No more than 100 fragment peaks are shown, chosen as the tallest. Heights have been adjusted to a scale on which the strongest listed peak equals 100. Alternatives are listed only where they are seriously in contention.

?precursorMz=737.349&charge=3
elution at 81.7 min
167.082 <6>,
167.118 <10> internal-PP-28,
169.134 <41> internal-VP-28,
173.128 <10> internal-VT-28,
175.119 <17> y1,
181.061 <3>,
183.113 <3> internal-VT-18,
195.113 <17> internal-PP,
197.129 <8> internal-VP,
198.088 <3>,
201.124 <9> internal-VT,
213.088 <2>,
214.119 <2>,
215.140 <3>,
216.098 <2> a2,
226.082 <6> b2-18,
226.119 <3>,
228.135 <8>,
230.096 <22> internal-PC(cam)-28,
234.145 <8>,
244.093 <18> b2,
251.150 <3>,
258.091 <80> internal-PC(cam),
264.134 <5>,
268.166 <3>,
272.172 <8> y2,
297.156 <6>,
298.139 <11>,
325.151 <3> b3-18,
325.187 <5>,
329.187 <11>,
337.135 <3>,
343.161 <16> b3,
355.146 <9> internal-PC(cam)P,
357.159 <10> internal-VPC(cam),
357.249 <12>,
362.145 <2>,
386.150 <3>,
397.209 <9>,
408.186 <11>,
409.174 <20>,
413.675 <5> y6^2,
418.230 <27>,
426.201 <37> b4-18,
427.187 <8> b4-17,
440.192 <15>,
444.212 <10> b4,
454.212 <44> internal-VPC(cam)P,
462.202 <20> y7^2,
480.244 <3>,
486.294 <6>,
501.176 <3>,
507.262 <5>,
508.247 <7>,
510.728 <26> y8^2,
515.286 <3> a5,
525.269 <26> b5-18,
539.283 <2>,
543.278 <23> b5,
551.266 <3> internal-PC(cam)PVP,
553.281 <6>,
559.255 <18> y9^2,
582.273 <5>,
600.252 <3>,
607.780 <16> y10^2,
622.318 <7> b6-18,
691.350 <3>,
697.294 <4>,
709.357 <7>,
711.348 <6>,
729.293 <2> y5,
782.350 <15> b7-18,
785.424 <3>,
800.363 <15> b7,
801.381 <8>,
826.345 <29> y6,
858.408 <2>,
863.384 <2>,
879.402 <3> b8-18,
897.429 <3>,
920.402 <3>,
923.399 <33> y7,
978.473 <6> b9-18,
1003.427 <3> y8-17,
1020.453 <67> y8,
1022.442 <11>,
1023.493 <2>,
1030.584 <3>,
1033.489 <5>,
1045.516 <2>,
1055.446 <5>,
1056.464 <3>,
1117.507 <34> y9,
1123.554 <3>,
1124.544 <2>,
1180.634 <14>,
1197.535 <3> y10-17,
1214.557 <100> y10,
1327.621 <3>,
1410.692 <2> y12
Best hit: QDVTVPC(cam)PVPPPPPC(cam)C(cam)HPR
Probability correct: 99%
Modifications: carbamidomethylation on C7, carbamidomethylation on C15 and carbamidomethylation on C16; Molecular formula: C95H148N28O27S3; Cleavages seen: 13 of 18; Measured neutral mass: 2209.025 Da; Stretches of unproven order: Q1-D2, P6-C7, P8-V9, C15-H17

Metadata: Species: Homo sapiens. Experimental condition: material: colon mucosa biopsy (sigmoid); clinical group: ulcerative colitis (non-inflamed tissue); method: nanoLC C18, Q Exactive Plus, positive DDA, label-free. Fragmentation mode: HCD.